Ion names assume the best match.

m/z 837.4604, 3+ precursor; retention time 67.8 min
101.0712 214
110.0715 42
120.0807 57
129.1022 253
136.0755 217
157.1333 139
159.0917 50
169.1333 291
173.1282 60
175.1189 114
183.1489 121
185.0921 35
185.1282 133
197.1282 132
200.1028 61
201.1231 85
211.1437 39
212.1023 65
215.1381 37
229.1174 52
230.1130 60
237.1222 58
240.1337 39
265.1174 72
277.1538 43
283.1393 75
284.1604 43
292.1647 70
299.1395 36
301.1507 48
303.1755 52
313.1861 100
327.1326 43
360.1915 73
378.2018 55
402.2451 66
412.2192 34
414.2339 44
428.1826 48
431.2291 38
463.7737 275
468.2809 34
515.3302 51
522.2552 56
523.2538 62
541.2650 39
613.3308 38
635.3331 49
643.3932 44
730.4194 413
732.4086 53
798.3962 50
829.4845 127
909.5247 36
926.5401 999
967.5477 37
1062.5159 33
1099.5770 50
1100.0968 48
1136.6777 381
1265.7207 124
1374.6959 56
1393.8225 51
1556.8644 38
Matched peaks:
| m/z | ion |
|---|---|
| 175.1189 | y1 |
| 303.1755 | y2 |
| 402.2451 | y3 |
| 515.3302 | y4 |
| 643.3932 | y5 |
| 730.4194 | y6 |
| 829.4845 | y7 |
| 926.5401 | y8 |
| 463.7737 | y8++ |
| 1136.6777 | y10 |
| 1265.7207 | y11 |
| 1393.8225 | y12 |
| 1556.8644 | y13 |
| 967.5477 | y16++ |
| 185.1282 | b2 |
| 313.1861 | b3 |
| 414.2339 | b4 |
| 1374.6959 | b11 |
| 157.1333 | a2 |
| 169.1333 | int. PV-CO |
| 183.1489 | int. PI-CO |
| 197.1282 | int. PV |
| 200.1028 | int. AQ |
| 211.1437 | int. PI |
| 212.1023 | int. QT-H2O |
| 215.1381 | int. LT |
| 230.1130 | int. QT |
| 237.1222 | int. TY-CO |
| 265.1174 | int. TY |
| 277.1538 | int. YL |
| 283.1393 | int. AQT-H2O |
| 284.1604 | int. PVS |
| 292.1647 | int. YK |
| 299.1395 | int. YY-CO |
| 301.1507 | int. AQT |
| 327.1326 | int. YY |
| 360.1915 | int. YLT-H2O |
| 378.2018 | int. YLT |
| 412.2192 | int. PVSQ |
| 428.1826 | int. TYY |
| 468.2809 | int. KEPI |
| 522.2552 | int. TYKE |
| 541.2650 | int. TYYL |
| 101.0712 | imm Q |
| 136.0755 | imm Y |
Matches:
1) IAQTYYLTYKEPIPVSQLVQR (99%)
Modifications: none; Calculated monoisotopic mass: 2509.3581 Da; Explained intensity: 82%; Backbone bonds with an ion: 16 of 20; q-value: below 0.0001; Protein match: Proteasome subunit alpha type-2 (Prosalpha2, P40301); Residues: 93-113; Organism: Drosophila melanogaster; Order taken from the database: I1-A2, Y6-T8, P12-I13

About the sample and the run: Taxonomy: Drosophila melanogaster. Enzyme used for proteolysis: trypsin. Run on Q Exactive, fragmented with HCD.